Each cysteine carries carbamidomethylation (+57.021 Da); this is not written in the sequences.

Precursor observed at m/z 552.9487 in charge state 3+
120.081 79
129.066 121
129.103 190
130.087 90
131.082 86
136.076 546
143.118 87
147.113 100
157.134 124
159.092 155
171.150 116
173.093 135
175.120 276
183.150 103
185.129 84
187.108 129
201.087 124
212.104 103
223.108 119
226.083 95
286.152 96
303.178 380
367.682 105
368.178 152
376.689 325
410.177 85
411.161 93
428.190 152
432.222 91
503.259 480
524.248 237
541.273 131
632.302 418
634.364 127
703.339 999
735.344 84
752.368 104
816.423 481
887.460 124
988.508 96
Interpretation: QNANLQTAIAEAEQR [0.99]
Mods: none
Formula: C67H113N23O26
Calculated monoisotopic mass: 1655.8227 Da
Cleavages seen: 11 of 14
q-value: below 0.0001
Fragment annotation: y1+ at 175.120 | y2+ at 303.178 | y3+ at 432.222 | y4+ at 503.259 | y5+ at 632.302 | y6+ at 703.339 | y7+ at 816.423 | y8+ at 887.460 | y9+ at 988.508 | b4+ at 428.190 | b5+ at 541.273 | b2-NH3+ at 226.083 | b4-H2O+ at 410.177 | b4-NH3+ at 411.161 | b5-NH3+ at 524.248 | b7-H2O+ at 752.368 | a3+ at 286.152 | internal-AI-CO at 157.134 | internal-TA at 173.093 | internal-AI at 185.129 | internal-AE at 201.087

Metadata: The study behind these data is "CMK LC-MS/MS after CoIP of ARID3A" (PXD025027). The sample was sourced from Homo sapiens. Conditions of this sample: strain: CMK; health: myeloid leukemia of Down syndrome (cell line); extract: anti-ARID3A pull-down. Digestion was done with trypsin. The instrument was Q Exactive HF, and the fragmentation method was HCD.